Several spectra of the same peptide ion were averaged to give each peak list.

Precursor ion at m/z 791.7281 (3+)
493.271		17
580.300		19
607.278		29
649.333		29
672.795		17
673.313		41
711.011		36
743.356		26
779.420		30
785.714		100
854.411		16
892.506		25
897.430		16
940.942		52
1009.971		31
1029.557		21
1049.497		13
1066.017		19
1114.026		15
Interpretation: EILHSYGFEHMHLLYNLEK
How sure: confident
Modified residues: none
Chemical formula: C110H161N27O30S
Calculated mass: 2372.1623 Da
Intensity explained: 94%
Bond coverage: 13 of 18
Matched peaks:
* 493.271 = b4
* 580.300 = b5
* 607.278 = b10(2+)
* 649.333 = y10(2+)
* 672.795 = b11(2+)
* 673.313 = y16(3+)
* 711.011 = y17(3+)
* 743.356 = b6
* 779.420 = y6
* 785.714 = precursor-H2O(3+)
* 854.411 = b14(2+)
* 892.506 = y7
* 897.430 = y14(2+)
* 940.942 = y15(2+)
* 1029.557 = y8
* 1049.497 = b17(2+)
* 1066.017 = y17(2+)
* 1114.026 = b18(2+)

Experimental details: Derived from Zea mays. Ion dissociation was performed by CID.